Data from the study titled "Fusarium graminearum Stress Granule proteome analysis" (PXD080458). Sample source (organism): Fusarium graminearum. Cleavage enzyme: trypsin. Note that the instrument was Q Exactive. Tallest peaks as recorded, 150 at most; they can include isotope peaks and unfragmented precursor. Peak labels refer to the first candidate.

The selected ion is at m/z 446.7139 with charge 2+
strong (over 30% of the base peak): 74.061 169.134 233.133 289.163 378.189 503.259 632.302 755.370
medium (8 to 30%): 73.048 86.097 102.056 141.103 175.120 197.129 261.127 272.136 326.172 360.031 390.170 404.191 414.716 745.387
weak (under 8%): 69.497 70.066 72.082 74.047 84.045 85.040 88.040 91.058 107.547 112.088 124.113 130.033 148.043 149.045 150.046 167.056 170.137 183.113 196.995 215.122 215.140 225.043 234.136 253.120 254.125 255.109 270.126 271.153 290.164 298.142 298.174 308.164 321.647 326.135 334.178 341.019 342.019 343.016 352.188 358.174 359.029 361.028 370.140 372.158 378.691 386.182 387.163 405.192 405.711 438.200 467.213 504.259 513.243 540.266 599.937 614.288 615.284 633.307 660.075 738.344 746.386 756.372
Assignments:
175.120  y1 +R
289.163  y2 +N
404.191  y3 +D
503.259  y4 +V
632.302  y5 +E
745.387  y6 +L
261.127  b2 +M[Oxidation]L
390.170  b3 +E
271.153  y2-H2O
272.136  y2-NH3
386.182  y3-H2O
387.163  y3-NH3
614.288  y5-H2O
197.129  b2-CH4SO
326.172  b3-CH4SO
372.158  b3-H2O
540.266  b5-CH4SO
233.133  a2
414.716  precursor-CH4SO++
438.200  precursor-NH3++
72.082  V immonium
84.045  E-H2O immonium
86.097  L/I immonium
88.040  D immonium
102.056  E immonium
112.088  R-NH3 immonium
234.136  a2 isotope
290.164  y2 isotope
405.192  y3 isotope
504.259  y4 isotope
633.307  y5 isotope
746.386  y6 isotope
Peptide: M[Oxidation]LEVDNR
Match probability: 0.99
Theoretical neutral mass: 891.4120 Da | Bonds covered: 6 of 6 | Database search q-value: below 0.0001 | Protein's organism: Gibberella zeae | Residues the ladder does not order: none